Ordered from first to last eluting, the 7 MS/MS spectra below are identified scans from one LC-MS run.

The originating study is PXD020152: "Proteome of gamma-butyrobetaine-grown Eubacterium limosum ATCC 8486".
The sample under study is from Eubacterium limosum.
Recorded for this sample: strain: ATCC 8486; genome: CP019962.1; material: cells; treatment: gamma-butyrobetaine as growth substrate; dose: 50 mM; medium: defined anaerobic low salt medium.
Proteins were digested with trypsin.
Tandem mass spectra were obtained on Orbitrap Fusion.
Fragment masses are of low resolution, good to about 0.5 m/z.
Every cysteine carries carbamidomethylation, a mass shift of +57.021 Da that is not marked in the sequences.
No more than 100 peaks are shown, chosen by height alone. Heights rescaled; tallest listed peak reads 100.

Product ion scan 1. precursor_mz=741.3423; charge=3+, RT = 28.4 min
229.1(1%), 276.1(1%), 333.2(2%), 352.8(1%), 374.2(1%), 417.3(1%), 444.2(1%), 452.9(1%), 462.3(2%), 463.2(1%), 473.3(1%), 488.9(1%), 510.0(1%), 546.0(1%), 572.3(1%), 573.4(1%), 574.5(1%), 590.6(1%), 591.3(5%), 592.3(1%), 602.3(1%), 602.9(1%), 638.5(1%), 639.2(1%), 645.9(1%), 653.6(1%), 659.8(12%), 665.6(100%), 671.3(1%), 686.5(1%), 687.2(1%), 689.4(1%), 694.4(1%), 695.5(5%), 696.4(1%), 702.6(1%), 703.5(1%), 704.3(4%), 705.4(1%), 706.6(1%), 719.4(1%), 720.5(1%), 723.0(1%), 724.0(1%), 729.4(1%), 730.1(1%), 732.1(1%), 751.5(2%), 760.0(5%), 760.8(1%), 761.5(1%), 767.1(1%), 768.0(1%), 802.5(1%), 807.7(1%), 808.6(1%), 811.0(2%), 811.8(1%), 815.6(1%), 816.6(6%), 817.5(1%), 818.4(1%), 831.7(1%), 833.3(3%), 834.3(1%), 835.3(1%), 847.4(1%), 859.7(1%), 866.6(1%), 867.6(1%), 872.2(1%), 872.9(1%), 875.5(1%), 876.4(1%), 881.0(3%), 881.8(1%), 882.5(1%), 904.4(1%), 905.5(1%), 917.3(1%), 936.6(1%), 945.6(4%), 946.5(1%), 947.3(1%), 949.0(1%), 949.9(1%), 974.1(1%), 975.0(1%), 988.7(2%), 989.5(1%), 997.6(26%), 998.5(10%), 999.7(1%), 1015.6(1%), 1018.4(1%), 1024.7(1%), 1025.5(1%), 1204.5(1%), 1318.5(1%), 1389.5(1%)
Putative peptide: DIPFESEEKENAELEEGTR, probability 0.99
Chemical formula: C93H144N24O39
Explained intensity: 76%
Assignments: y4 462.3, y5 591.3, y6 704.3, y7 833.3, y14(2+) 811.0, y17(2+) 997.6, y17(3+) 665.6, b11(2+) 659.8, b12(2+) 695.5, b13(2+) 760.0, b14(2+) 816.6, b15(2+) 881.0, b16(2+) 945.6, y4+i 463.2, y5+i 592.3, y6+i 705.4, y7+i 834.3

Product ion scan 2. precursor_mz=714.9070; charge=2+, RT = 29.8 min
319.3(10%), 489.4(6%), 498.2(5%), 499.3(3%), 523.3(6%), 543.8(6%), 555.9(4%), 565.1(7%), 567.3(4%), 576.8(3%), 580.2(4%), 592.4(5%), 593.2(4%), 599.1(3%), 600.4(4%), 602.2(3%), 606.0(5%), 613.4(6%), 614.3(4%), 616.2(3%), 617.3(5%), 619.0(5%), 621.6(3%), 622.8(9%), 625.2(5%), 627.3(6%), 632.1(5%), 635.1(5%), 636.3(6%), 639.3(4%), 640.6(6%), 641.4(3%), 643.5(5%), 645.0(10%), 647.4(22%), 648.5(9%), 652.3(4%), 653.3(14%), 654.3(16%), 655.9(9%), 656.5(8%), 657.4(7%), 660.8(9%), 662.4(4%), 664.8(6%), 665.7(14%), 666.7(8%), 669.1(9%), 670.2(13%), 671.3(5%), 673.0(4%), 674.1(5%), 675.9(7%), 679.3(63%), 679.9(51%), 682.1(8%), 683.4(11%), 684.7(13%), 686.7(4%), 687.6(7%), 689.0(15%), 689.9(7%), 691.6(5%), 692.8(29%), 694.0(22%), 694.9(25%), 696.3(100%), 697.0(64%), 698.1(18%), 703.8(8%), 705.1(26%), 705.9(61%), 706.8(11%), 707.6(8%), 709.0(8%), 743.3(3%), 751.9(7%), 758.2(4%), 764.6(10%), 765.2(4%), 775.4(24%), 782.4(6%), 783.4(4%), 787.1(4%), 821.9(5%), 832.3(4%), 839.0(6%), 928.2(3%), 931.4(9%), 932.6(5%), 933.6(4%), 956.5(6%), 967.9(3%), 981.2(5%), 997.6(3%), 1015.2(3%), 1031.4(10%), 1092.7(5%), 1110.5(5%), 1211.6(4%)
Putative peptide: GDILVGVGAGTGITAK, probability 0.99
Chemical formula: C62H109N17O21
Explained intensity: 19%
From protein: Phosphoenolpyruvate hydrolase family protein (B2M23_05605, A0AAC9QSX3)
Assignments: y3 319.3, y5 489.4, y7 647.4, y9 775.4, y11 931.4, b5 498.2, b7 654.3, b9 782.4, b12 997.6, b13 1110.5, b14 1211.6, b7-H2O 636.3, b13-H2O 1092.7, a8 683.4, precursor-H2O(2+) 705.9, y7+i 648.5

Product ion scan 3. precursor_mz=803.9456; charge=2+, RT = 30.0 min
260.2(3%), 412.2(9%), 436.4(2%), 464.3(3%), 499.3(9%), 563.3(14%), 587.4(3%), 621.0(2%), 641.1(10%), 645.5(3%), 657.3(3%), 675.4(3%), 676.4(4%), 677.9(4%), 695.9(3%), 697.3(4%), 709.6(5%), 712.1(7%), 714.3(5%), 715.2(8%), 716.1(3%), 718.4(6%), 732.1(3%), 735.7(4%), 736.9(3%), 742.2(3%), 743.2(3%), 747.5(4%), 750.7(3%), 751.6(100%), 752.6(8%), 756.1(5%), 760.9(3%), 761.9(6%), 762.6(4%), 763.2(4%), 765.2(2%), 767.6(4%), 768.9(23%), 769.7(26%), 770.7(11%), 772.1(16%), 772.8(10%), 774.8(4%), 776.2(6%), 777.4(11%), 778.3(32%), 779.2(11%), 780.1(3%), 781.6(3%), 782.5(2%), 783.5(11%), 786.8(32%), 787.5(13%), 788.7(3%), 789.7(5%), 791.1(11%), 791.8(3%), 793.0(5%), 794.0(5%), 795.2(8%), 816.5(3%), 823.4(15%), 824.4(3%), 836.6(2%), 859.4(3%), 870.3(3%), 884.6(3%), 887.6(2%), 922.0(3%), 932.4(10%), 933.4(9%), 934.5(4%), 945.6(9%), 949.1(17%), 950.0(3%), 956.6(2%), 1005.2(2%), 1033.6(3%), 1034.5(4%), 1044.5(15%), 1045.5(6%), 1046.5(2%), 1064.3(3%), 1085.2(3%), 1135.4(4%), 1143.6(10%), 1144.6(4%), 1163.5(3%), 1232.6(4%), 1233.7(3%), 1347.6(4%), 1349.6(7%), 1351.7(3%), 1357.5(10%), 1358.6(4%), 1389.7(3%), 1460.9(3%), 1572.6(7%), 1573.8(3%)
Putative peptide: ALAAHVVENDLVDLK, probability 0.90
Chemical formula: C71H119N19O23
Explained intensity: 17%
Assignments: y2 260.2, y5 587.4, y7 816.5, y8 945.6, y9 1044.5, y10 1143.6, y11(2+) 641.1, y12 1351.7, y14(2+) 768.9, b5 464.3, b6 563.3, b12 1232.6, b13 1347.6, b14 1460.9, precursor-H2O(2+) 795.2, y9+i 1045.5, y10+i 1144.6, b12+i 1233.7

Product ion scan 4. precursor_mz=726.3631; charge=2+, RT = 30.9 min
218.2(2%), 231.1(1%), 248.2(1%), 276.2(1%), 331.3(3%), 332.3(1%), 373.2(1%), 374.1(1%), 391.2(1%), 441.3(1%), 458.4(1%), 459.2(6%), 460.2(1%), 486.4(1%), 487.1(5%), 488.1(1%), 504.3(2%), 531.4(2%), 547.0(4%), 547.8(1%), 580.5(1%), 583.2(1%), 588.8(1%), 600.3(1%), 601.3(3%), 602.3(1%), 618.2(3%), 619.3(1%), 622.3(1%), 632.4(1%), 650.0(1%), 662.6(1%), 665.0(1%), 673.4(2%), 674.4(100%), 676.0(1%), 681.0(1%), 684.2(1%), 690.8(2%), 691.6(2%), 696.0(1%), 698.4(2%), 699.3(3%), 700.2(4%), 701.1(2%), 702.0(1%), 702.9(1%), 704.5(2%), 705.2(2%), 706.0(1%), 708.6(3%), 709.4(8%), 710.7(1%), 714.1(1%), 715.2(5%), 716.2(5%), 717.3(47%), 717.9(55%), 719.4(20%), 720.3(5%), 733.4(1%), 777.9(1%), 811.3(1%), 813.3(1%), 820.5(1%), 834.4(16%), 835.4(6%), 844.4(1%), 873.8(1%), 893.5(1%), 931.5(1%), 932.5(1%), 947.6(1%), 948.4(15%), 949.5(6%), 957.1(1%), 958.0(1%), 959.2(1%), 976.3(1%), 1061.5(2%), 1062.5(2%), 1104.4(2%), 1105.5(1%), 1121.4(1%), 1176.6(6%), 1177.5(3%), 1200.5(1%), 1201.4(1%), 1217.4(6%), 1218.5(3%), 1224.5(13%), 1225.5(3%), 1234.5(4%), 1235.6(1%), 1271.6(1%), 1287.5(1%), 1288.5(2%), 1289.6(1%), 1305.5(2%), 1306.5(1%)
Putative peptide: QFDLNDPYQIAK, probability 0.99
Chemical formula: C66H98N16O21
Explained intensity: 41%
From protein: 2,3,4,5-tetrahydropyridine-2,6-dicarboxylate N-acetyltransferase (dapH, A0AAC9QU90)
Assignments: y2 218.2, y3 331.3, y4 459.2, y6 719.4, y7 834.4, y8 948.4, y9 1061.5, y10 1176.6, b5 618.2, b10 1234.5, b11 1305.5, b4-NH3 487.1, b5-NH3 601.3, b6-H2O 715.2, b9-NH3 1104.4, b10-NH3 1217.4, b11-NH3 1288.5, precursor-H2O(2+) 717.3, y4+i 460.2, b4-NH3+i 488.1, b5-NH3+i 602.3, b5+i 619.3, y6+i 720.3, y7+i 835.4, y8+i 949.5, b9-NH3+i 1105.5, y10+i 1177.5, b10-NH3+i 1218.5, b10+i 1235.6, b11-NH3+i 1289.6, b11+i 1306.5

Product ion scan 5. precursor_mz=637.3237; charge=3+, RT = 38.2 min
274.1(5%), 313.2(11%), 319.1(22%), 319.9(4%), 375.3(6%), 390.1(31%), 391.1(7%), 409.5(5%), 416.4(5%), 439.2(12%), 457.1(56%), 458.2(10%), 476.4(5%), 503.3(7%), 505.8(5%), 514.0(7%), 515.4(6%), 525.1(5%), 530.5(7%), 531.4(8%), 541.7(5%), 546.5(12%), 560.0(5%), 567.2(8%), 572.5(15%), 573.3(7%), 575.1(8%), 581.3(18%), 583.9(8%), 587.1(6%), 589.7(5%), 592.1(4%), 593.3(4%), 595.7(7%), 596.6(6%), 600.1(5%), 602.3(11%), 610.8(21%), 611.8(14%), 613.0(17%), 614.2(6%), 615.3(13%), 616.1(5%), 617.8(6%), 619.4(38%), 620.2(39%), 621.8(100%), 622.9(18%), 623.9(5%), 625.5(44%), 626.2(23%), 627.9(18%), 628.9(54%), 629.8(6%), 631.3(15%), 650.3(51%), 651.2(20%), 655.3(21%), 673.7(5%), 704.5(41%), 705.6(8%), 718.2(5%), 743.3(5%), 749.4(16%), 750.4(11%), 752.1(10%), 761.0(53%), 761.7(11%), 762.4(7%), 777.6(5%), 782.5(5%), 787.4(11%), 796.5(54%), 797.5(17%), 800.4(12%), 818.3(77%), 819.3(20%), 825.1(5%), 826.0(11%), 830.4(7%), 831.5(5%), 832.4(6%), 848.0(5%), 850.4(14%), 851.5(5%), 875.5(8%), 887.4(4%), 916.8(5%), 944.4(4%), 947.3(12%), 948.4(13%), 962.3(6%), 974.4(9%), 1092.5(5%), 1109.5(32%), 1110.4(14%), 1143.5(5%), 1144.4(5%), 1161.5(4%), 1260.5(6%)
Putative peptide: YGTPQDVADLTVFLAGDK, probability 0.99
Chemical formula: C86H132N20O29
Explained intensity: 34%
Assignments: y3 319.1, y4 390.1, y5 503.3, y6 650.3, y7 749.4, y8 850.4, b9 947.3, b11 1161.5, b11(2+) 581.3, b13(2+) 704.5, b14(2+) 761.0, b15(2+) 796.5, b7-H2O 743.3, b11-H2O 1143.5, b11-H2O(2+) 572.5, b12-H2O(2+) 621.8, b14-H2O(2+) 752.1, b15-H2O(2+) 787.4, y6+i 651.2, y8+i 851.5

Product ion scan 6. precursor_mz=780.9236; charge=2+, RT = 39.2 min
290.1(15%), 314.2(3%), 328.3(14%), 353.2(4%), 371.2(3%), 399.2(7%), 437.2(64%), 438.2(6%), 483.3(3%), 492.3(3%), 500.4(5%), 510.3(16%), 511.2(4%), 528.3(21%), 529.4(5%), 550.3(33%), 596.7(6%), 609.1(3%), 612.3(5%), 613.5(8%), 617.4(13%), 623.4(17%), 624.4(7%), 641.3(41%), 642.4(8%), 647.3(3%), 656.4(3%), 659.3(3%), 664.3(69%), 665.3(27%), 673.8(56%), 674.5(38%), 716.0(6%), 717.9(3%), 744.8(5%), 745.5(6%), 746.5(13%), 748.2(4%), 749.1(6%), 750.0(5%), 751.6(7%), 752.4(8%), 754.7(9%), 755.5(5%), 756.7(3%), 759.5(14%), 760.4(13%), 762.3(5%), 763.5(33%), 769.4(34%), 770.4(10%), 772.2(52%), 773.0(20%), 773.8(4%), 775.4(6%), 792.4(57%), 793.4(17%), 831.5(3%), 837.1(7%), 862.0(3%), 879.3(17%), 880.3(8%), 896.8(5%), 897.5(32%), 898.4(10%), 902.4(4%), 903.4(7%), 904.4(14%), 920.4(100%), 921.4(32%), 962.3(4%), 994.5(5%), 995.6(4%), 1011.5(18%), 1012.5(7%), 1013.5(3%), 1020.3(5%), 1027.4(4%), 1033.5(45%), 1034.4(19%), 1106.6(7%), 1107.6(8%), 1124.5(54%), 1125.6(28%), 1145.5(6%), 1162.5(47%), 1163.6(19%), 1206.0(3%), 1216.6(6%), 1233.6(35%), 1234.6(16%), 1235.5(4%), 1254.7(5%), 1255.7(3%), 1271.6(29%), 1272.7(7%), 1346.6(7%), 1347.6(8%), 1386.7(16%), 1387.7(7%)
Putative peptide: TLLAEIQQNLFDR, probability 0.99
Chemical formula: C69H113N19O22
Explained intensity: 78%
From protein: Proline--tRNA ligase (proS, A0AAC9W351)
Assignments: y2 290.1, y3 437.2, y4 550.3, y5 664.3, y6 792.4, y7 920.4, y8 1033.5, y9 1162.5, y10 1233.6, y10(2+) 617.4, y11 1346.6, y11(2+) 673.8, b3 328.3, b4 399.2, b5 528.3, b6 641.3, b7 769.4, b8 897.5, b9 1011.5, b10 1124.5, b11 1271.6, b12 1386.7, y5-NH3 647.3, y7-H2O 902.4, y7-NH3 903.4, y9-NH3 1145.5, y10-NH3 1216.6, b5-H2O 510.3, b6-H2O 623.4, b7-NH3 752.4, b9-NH3 994.5, b10-H2O 1106.6, b10-NH3 1107.6, b11-NH3 1254.7, a4 371.2, precursor-H2O(2+) 772.2, y3+i 438.2, b5+i 529.4, b6-H2O+i 624.4, b6+i 642.4, y5+i 665.3, b7+i 770.4, y6+i 793.4, b8+i 898.4, y7+i 921.4, b9-NH3+i 995.6, b9+i 1012.5, y8+i 1034.4, b10+i 1125.6, y9+i 1163.6, y10+i 1234.6, b11-NH3+i 1255.7, b11+i 1272.7, b12+i 1387.7

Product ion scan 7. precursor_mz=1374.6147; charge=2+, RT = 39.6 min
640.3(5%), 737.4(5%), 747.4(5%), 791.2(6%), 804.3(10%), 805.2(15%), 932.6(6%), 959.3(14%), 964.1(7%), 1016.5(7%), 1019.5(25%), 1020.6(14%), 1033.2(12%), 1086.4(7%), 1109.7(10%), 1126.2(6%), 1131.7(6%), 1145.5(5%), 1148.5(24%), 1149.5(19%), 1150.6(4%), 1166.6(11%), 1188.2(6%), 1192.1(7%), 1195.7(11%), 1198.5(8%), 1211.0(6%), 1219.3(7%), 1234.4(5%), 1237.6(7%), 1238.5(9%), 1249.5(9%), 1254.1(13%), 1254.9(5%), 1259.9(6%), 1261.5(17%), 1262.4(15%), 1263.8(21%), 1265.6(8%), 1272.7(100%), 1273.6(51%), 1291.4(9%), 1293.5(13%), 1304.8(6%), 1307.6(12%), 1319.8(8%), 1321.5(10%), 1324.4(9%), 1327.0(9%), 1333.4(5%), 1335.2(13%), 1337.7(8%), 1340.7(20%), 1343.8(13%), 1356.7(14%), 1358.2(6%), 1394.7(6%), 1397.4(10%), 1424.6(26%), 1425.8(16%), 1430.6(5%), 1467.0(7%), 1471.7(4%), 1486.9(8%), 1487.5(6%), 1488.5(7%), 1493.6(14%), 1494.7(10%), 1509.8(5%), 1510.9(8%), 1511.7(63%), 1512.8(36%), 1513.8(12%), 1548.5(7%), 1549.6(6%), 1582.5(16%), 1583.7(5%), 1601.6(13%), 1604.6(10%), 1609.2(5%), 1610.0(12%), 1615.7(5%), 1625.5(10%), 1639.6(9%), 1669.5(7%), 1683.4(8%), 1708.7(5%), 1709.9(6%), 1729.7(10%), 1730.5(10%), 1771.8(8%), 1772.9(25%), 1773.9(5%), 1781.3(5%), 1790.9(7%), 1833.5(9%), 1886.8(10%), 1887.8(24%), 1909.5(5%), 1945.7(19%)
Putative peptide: GFPDDGSADDFISYIESQGASEEALK, probability 0.90
Chemical formula: C119H174N28O47
Explained intensity: 39%
Assignments: y8 804.3, y10 1019.5, y11 1148.5, y12 1261.5, y13 1424.6, y14 1511.7, y16 1771.8, y17 1886.8, y22(2+) 1166.6, y24(2+) 1272.7, b12 1237.6, b13 1324.4, b14 1487.5, b16 1729.7, b10-H2O 959.3, b12-H2O 1219.3, y10+i 1020.6, y11+i 1149.5, y12+i 1262.4, y13+i 1425.8, b14+i 1488.5, y14+i 1512.8, b16+i 1730.5